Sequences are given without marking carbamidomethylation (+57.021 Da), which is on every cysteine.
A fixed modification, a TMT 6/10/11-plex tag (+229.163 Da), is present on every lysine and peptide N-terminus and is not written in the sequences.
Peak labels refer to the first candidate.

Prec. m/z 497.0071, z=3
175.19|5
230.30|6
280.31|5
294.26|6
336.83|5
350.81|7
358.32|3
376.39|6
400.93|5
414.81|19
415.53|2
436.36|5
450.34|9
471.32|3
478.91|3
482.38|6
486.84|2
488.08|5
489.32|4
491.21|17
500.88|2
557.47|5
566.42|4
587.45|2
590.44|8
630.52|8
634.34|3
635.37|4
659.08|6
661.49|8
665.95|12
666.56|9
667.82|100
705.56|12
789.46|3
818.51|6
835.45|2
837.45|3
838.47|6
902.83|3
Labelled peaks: 376.39 y1+, 590.44 y3+, 661.49 y4+, 789.46 y5+, 587.45 b1+, 294.26 b1++, 350.81 b2++, 414.81 b3++, 450.34 b4++, 557.47 b6++, 358.32 y1-H2O+, 471.32 y2-H2O+, 491.21 prec-H2O+++
Matches:
1. KIQATLK [99%]
PTMs: only the fixed ones | Elemental formula: C60[13C]12H128N13[15N]3O16 | Backbone bonds with an ion: 5 of 6 | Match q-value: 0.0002 | Protein's organism: Paratrimastix pyriformis | Neutral mass: 1487.999 Da | Order not fixed by the main ion series: T5-L6

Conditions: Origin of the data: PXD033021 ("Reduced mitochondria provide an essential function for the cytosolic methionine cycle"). Sample source (organism): Paratrimastix pyriformis. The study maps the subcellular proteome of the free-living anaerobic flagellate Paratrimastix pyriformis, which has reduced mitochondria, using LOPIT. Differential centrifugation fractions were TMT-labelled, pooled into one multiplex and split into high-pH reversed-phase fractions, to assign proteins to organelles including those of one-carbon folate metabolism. Sample conditions: material: cells; tmt channels: differential centrifugation subcellular fractions (LOPIT). Digestion enzyme: trypsin. Fragmentation: CID; instrument: Orbitrap Fusion. The fragment scans are low resolution (about ±0.5 m/z).